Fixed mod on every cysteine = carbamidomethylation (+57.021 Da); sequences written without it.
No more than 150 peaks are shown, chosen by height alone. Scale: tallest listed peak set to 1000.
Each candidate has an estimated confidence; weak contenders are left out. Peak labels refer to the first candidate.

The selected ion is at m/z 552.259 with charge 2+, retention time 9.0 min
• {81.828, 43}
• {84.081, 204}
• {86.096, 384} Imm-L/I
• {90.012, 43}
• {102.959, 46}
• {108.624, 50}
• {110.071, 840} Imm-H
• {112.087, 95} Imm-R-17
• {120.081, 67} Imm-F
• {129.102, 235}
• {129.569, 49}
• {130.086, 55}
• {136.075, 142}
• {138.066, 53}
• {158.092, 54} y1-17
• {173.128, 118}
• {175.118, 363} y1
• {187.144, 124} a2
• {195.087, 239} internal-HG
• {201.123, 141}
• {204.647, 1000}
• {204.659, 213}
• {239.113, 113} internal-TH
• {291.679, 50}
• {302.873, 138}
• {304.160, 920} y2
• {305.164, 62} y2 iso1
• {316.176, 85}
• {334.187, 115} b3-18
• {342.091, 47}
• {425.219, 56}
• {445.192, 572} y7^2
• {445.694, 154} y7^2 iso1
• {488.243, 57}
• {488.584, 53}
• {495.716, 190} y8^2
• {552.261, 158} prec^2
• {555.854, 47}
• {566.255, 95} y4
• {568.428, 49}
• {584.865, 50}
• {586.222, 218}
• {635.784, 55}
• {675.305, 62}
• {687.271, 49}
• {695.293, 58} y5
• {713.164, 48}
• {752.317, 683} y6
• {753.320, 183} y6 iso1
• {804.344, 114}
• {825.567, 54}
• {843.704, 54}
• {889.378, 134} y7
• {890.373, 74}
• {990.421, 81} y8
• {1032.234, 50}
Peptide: ITHGQ[Deamidated]FDER, high, 99%
Modifications: deamidation on Q5
Formula: C47H70N14O17
Monoisotopic mass: 1102.5043 Da
Matched intensity: 60%
Cleavages seen: 7 of 8
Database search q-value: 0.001
Stretches of unproven order: F6-D7

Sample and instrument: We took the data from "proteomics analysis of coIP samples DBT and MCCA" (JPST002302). The biological source of the sample is Mus musculus. Proteolysis was carried out with trypsin. Setup: Q Exactive, HCD.